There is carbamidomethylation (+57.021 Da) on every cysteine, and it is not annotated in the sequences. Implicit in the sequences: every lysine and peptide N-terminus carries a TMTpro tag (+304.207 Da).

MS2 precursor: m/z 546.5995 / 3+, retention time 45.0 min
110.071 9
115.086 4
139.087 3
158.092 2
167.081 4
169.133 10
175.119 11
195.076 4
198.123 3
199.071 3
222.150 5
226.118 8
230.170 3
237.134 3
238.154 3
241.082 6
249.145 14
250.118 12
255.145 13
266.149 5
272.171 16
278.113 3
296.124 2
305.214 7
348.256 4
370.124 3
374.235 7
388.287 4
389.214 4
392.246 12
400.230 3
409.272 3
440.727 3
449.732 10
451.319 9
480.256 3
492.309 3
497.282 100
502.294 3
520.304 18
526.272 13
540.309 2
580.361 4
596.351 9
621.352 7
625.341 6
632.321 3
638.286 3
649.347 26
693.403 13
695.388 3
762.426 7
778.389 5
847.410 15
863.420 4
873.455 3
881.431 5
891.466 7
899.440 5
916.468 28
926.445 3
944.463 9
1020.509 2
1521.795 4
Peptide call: SQEES(+79.97)PVPQPR
Confidence: very strong
Modifications: phosphorylation on S5
Chemical formula: C60[13C]7H110N17[15N]2O26P
Error: -1.0 ppm
Share of listed intensity explained: 60%
Precursor neutral mass: 1636.777 Da
Order taken from the database: none
Fragment matches:
y1-NH3 158.092
y1 175.119
int PQ-CO 198.123
int PQ 226.118
y4²⁺ 249.145
y2-NH3 255.145
y2 272.171
cleaved tag 305.214
b1 392.246
y3 400.230
y4-NH3 480.256
a2 492.309
y4 497.282
b2-H2O 502.294
b2 520.304
y5 596.351
a3 621.352
b3-NH3 632.321
b3 649.347
y6 693.403
y7-H3PO4 762.426
b4 778.389
b5-H3PO4 847.410
y8-H3PO4 891.466
b6-H3PO4 944.463
y9-H3PO4 1020.509

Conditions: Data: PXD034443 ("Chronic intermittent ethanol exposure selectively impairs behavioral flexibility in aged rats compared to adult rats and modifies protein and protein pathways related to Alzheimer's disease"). Material from Rattus norvegicus was analysed. Experimental condition: material: hippocampus; time: aged (70 weeks old at start); extract: phosphopeptide enrichment; tmt mix: ethanol gavage and water gavage rats; fraction: 11. The proteins were cleaved with trypsin. Instrument: Q Exactive HF.